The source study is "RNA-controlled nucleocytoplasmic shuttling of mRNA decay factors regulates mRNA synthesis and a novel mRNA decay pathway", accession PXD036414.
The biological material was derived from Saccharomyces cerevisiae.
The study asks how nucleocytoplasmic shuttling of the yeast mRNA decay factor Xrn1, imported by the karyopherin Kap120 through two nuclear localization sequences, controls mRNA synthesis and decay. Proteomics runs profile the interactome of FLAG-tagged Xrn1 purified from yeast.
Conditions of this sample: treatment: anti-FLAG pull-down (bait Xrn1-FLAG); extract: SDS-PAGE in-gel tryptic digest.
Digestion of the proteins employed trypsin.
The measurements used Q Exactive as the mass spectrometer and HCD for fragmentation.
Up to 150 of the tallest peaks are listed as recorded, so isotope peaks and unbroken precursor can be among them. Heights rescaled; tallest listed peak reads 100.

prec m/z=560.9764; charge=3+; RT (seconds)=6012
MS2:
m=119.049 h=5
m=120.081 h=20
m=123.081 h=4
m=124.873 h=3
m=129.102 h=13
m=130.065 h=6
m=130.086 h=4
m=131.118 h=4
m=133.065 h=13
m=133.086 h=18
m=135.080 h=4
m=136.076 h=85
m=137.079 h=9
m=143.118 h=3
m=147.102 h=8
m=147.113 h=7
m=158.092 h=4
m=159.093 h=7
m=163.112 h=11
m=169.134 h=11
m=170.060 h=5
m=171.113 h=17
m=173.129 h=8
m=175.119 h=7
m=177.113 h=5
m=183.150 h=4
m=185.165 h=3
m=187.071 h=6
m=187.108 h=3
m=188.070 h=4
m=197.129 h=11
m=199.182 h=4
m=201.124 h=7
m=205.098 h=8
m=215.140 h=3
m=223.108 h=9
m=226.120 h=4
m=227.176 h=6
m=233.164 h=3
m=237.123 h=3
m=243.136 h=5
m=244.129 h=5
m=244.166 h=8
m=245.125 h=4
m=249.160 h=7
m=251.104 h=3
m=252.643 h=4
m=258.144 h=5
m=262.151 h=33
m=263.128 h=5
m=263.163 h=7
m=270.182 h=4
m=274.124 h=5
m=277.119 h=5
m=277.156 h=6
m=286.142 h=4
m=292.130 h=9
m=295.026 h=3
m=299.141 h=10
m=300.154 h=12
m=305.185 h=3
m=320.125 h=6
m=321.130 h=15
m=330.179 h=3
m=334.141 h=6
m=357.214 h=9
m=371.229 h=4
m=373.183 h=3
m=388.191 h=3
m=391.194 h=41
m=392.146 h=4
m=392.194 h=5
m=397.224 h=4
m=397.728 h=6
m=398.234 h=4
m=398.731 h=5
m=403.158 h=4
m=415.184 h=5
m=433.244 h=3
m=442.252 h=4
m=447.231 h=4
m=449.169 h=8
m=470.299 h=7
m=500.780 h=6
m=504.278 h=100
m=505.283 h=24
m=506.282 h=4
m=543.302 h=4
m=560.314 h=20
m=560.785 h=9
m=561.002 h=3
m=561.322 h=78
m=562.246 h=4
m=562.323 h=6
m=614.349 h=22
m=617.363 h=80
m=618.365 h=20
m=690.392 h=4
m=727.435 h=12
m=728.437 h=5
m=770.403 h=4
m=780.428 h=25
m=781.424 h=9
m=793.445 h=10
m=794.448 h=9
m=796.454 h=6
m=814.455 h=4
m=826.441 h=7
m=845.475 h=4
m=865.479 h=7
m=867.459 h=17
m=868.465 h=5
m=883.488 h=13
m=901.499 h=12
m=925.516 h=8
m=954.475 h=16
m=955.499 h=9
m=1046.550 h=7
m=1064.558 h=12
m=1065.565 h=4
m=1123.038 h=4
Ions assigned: 175.119 (y1 +R), 262.151 (y2 +S), 391.194 (y3 +E), 504.278 (y4 +L), 252.643 (y4^2), 617.363 (y5 +I), 780.428 (y6 +Y), 867.459 (y7 +S), 244.129 (b2 +DK), 357.214 (b3 +I), 470.299 (b4 +I), 614.349 (b6 +SG), 727.435 (b7 +L), 901.499 (b9 +SS), 1064.558 (b10 +Y), 158.092 (y1-17), 245.125 (y2-17), 373.183 (y3-18), 226.120 (b2-18), 796.454 (b8-18), 883.488 (b9-18), 442.252 (b9-18^2), 1046.550 (b10-18), 143.118 (int. GL-28), 171.113 (int. GL), 173.129 (int. IS-28), 199.182 (int. II-28), 201.124 (int. IS), 215.140 (int. LE-28), 223.108 (int. SY-28), 227.176 (int. II), 243.136 (int. LE), 249.160 (int. YI-28), 251.104 (int. SY), 258.144 (int. ISG), 277.156 (int. YI), 371.229 (int. IISG), 136.076 (immonium Y), 137.079 (immonium Y M+1), 392.194 (y3 M+1), 505.283 (y4 M+1), 506.282 (y4 M+2), 618.365 (y5 M+1), 728.437 (b7 M+1), 781.424 (y6 M+1), 868.465 (y7 M+1), 1065.565 (b10 M+1)
Possible peptides:
* DKIISGLSSYILESR (0.98)
PTMs: none; Molecular formula: C74H125N19O25; Error: -1.2 ppm; Share of listed intensity explained: 55%; Protein: Pescadillo homolog (NOP7, P53261); Location: 253-267; Observed mass: 1679.907 Da; Order not fixed by the main ion series: D1-K2, S5-G6